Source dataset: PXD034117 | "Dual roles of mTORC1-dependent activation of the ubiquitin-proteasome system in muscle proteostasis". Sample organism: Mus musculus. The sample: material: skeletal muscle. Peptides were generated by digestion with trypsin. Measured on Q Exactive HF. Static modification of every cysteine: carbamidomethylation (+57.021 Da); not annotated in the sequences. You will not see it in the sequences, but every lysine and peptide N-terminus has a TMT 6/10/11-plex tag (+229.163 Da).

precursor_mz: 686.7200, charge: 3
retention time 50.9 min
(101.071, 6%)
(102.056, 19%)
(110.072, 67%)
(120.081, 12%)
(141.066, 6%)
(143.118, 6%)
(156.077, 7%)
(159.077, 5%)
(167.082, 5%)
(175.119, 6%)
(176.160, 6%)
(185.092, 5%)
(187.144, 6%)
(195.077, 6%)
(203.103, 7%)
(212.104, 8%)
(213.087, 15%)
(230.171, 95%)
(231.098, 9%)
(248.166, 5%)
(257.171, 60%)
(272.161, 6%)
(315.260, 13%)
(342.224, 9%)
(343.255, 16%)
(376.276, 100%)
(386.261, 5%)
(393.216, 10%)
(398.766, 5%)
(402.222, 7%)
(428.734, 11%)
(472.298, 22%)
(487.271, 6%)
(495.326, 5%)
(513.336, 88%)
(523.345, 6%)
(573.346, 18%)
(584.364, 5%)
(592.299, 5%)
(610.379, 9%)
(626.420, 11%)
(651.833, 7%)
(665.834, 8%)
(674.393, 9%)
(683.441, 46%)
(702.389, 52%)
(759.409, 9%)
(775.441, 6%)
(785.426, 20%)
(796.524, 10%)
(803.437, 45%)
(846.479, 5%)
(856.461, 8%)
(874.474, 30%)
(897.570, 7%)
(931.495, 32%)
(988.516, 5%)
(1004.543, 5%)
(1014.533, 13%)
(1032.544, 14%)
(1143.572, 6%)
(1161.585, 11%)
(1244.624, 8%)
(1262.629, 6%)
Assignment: IETETAGTETLGIHK
P(correct): 90%
Elemental formula: C84[13C]8H154N20[15N]2O30
Calculated monoisotopic mass: 2057.1410 Da
Mass error: -1.4 ppm
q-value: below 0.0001
Organism: Mus musculus
Neutral mass: 2057.138 Da
Annotation:
  102.056 Imm-E
  110.072 Imm-H
  141.066 int(GT-H2O)
  159.077 int(GT)
  203.103 int(ET-CO)
  213.087 int(ET-H2O)
  230.171 intact tag
  231.098 int(ET)
  257.171 y2++
  272.161 int(TLG)
  315.260 a1
  342.224 y4++
  343.255 b1
  376.276 y1
  398.766 y5++
  472.298 b2
  495.326 y2-H2O
  513.336 y2
  573.346 b3
  626.420 y3
  674.393 a4
  683.441 y4
  702.389 b4
  775.441 a5
  785.426 b5-H2O
  796.524 y5
  803.437 b5
  846.479 a6
  856.461 b6-H2O
  874.474 b6
  897.570 y6
  931.495 b7
  1004.543 a8
  1014.533 b8-H2O
  1032.544 b8
  1143.572 b9-H2O
  1161.585 b9
  1244.624 b10-H2O
  1262.629 b10